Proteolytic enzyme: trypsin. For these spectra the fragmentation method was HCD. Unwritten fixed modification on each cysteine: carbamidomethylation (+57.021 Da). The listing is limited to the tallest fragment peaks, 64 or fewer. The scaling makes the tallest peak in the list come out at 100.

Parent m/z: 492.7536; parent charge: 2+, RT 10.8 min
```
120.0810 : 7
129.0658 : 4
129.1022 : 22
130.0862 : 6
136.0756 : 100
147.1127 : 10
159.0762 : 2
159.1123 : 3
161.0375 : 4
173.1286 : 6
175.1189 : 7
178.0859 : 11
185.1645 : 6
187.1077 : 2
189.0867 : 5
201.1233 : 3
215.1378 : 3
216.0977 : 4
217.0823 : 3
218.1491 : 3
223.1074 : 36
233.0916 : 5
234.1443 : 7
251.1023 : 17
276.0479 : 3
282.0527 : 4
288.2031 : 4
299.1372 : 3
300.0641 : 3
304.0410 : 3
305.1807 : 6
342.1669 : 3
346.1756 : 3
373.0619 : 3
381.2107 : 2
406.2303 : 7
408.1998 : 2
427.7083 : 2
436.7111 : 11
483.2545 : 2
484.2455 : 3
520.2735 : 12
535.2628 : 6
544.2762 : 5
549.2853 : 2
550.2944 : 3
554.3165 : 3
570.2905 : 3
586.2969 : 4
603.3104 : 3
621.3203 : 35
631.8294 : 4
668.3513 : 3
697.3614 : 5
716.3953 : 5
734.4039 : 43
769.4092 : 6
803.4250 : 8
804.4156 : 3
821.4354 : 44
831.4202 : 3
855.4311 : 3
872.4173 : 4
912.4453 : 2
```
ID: YSLTNTASK - confident
Modified residues: none | Theoretical neutral mass: 983.4924 Da | Intensity explained: 71% | Bond coverage: 8 of 8 | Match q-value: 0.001 | Observed mass: 983.493 Da | Cleavage: one end was not made by the enzyme | Order not fixed by the main ion series: none
Assigned peaks:
y1-H2O 129.10
y1-NH3 130.09
Imm-Y 136.08
y1 147.11
int(AS) 159.08
int(SL-CO) 173.13
int(SL) 201.12
int(LT) 215.14
int(TN) 216.10
a2 223.11
b2-H2O 233.09
y2 234.14
b2 251.10
y3 305.18
b3-H2O 346.18
y4 406.23
y5 520.27
y6-H2O 603.31
y6 621.32
y7-H2O 716.40
y7 734.40
y8-H2O 803.43
y8-NH3 804.42
y8 821.44